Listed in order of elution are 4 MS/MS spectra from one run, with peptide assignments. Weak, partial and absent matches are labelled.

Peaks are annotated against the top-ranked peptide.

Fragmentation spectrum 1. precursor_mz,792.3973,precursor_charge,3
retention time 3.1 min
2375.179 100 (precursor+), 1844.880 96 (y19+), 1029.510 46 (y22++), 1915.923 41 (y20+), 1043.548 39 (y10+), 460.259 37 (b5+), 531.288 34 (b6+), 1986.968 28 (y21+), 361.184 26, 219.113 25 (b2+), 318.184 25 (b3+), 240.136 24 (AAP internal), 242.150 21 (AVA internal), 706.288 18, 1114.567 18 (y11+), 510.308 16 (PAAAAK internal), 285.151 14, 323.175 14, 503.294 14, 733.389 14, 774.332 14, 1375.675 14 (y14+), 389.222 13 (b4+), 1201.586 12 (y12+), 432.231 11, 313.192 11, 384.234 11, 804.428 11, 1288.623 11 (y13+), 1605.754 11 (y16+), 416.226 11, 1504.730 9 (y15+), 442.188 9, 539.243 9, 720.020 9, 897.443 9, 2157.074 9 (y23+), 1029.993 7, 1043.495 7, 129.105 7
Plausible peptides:
1. FAVAAAPAATESSSAPAAAAKEEEK (confidence 99%)
Precursor error: +2.0 ppm
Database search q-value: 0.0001
Residues the ladder does not order: F1-A2, P7-A9, P16-K25

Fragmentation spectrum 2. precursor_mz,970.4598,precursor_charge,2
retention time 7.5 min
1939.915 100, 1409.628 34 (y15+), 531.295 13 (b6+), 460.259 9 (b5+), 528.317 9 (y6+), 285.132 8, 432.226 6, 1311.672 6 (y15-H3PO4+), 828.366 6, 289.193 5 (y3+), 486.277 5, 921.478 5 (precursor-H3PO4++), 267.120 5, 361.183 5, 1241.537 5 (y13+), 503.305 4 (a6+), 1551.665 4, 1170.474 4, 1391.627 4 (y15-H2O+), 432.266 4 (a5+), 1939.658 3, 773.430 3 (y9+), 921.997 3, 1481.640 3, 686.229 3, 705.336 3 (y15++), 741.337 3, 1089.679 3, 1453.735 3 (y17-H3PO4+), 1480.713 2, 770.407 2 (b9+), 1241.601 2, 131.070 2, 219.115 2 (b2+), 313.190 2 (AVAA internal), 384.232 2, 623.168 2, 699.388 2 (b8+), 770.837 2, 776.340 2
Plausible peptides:
1. FAVAAAPAATES(ph)SSAPAAAAK (confidence 45%)
2. FAVAAAPAAT(ph)ESSSAPAAAAK (confidence 25%)
3. FAVAAAPAATESSS(ph)APAAAAK (confidence 10%)
4. FAVAAAPAATESS(ph)SAPAAAAK (confidence 10%)
Too few site-determining ions to place the modification firmly.

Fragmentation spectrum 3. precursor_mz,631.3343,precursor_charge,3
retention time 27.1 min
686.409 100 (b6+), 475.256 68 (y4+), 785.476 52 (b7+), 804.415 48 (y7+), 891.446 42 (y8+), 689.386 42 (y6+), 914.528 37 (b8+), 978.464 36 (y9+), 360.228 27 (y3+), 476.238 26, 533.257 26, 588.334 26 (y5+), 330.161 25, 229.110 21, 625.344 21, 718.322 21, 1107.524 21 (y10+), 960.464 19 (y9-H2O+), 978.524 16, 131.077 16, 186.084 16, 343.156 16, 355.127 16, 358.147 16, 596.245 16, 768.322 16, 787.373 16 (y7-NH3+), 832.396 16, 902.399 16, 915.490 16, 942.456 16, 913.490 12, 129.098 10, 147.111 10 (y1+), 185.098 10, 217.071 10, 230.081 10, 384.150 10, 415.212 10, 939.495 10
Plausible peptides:
1. KTITLEVESSDTIDNVK (confidence 99%)
Precursor error: +1.3 ppm
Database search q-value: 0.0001
Residues the ladder does not order: K1-E6, N15-V16

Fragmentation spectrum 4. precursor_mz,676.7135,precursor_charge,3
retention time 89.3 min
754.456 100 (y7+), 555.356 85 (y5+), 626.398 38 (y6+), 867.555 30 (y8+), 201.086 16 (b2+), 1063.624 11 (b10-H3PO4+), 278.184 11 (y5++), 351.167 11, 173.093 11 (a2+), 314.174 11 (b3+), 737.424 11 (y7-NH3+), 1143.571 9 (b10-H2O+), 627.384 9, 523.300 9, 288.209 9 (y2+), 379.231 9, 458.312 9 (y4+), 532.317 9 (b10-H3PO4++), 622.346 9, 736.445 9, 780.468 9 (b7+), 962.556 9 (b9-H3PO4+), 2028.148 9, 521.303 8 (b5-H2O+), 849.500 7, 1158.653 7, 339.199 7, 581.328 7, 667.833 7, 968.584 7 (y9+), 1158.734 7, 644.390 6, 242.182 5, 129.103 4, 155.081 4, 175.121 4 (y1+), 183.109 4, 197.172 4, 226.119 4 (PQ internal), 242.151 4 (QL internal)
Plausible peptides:
1. AELKPQLS(ph)LTIQAPAVIR (confidence 99%)
Precursor error: +0.3 ppm
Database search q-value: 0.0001
Residues the ladder does not order: A1-E2, K4-L7, S8-L9, A15-V16

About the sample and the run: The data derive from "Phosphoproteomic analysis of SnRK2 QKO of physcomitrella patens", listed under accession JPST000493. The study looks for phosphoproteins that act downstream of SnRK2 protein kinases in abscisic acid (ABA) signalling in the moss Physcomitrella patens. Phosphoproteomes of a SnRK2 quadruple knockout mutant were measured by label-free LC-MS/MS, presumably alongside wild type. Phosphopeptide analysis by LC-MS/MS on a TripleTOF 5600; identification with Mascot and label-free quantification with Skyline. Experimental condition: organism: Physcomitrella patens. The proteins underwent trypsin digestion. The instrument was TripleTOF 5600.